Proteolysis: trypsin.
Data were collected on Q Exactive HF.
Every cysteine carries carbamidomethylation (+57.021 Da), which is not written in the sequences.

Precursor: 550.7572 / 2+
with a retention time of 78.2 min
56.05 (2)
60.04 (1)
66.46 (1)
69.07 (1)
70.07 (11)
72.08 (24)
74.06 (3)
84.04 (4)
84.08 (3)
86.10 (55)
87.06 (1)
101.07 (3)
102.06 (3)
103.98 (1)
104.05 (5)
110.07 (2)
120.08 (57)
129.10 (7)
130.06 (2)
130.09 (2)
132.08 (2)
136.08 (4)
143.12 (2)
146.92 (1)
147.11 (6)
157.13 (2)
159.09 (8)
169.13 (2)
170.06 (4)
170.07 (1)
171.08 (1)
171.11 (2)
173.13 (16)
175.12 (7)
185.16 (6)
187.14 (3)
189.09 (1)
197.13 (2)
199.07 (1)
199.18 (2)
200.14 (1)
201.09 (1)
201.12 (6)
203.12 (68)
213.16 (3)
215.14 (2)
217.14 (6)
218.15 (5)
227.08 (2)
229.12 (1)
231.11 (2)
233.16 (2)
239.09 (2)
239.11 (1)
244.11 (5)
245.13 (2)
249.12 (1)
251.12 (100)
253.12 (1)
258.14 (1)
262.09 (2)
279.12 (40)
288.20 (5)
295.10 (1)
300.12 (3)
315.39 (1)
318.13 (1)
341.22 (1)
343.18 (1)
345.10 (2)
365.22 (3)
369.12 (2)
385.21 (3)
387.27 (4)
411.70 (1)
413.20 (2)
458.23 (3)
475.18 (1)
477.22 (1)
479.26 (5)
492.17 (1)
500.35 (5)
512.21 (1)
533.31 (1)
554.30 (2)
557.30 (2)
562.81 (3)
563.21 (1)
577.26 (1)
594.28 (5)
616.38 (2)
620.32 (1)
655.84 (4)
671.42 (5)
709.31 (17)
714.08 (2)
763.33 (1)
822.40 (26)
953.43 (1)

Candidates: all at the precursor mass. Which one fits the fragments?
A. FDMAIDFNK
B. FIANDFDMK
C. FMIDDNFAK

Answer C: FMIDDNFAK. b and y ions matched: 3 for A, 3 for B and 11 for C.

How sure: very strong
Annotated peaks: 147.11: y1 +K, 218.15: y2 +A, 365.22: y3 +F, 479.26: y4 +N, 594.28: y5 +D, 709.31: y6 +D, 822.40: y7 +I, 411.70: y7++, 953.43: y8 +M, 477.22: y8++, 279.12: b2 +FM, 129.10: y1-H2O, 130.09: y1-NH3, 200.14: y2-H2O, 201.12: y2-NH3, 577.26: y5-NH3, 251.12: a2, 217.14: internal-MI-CO, 229.12: internal-ID, 245.13: internal-MI, 345.10: internal-DDN, 475.18: internal-MIDD, 492.17: internal-DDNF, 84.08: imm. K-NH3, 86.10: imm. L/I, 87.06: imm. N, 104.05: imm. M, 120.08: imm. F